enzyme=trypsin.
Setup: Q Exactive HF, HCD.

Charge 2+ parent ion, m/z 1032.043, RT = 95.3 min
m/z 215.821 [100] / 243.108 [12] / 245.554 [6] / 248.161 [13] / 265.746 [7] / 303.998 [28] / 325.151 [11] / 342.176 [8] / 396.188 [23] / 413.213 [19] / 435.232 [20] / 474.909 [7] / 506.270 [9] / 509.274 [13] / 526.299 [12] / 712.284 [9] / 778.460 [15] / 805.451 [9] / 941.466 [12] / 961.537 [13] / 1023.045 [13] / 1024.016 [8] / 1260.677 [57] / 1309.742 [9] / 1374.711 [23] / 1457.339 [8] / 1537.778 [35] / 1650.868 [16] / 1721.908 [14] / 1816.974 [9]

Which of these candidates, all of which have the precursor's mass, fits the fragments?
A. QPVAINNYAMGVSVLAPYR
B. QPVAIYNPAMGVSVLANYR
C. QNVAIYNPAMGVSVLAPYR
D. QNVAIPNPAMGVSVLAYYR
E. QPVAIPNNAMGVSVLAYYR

Candidate C. Tally of matched b and y ions: 4 for A, 0 for B, 13 for C, 7 for D and 0 for E.

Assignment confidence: 99%
Identified fragments: 243.108: b2, 325.151: b3-NH3, 342.176: b3, 396.188: b4-NH3, 413.213: b4, 435.232: y3, 506.270: y4, 509.274: b5-NH3, 526.299: b5, 805.451: y7, 961.537: y9, 1023.045: precursor-H2O^2, 1260.677: y12, 1374.711: y13, 1537.778: y14, 1650.868: y15, 1721.908: y16